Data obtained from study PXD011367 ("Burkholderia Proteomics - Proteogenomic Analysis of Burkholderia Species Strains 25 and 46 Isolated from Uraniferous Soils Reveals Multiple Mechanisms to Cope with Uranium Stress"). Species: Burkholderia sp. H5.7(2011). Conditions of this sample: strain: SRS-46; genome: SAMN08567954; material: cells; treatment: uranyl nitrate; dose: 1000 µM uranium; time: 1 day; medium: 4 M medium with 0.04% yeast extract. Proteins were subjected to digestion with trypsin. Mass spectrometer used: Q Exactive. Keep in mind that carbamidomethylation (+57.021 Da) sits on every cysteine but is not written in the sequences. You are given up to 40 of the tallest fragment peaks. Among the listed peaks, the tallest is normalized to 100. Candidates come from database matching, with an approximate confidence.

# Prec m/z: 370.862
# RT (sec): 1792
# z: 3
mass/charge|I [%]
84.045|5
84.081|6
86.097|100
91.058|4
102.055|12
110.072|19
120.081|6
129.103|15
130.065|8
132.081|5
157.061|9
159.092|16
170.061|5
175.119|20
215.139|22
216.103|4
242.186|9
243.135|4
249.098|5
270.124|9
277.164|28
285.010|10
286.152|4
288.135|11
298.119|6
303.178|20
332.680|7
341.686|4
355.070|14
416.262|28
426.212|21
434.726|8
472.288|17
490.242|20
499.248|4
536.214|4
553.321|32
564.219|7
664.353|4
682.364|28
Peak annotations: 84.045 E-H2O immonium, 86.097 L/I immonium, 102.055 E immonium, 110.072 H immonium, 159.092 W immonium, 175.119 y1, 215.139 a2, 243.135 b2, 277.164 y4²⁺, 286.152 y2-NH3, 303.178 y2, 332.680 y5-H2O²⁺, 341.686 y5²⁺, 416.262 y3, 426.212 y6-NH3²⁺, 434.726 y6²⁺, 490.242 y7-H2O²⁺, 499.248 y7²⁺, 553.321 y4, 664.353 y5-H2O, 682.364 y5
Possible identities:
  LEWEHIQR 99%
Chemical formula: C50H75N15O14
Calculated mass: 1109.5618 Da
Intensity explained: 72%
Bond coverage: 7 of 7
Precursor neutral mass: 1109.564 Da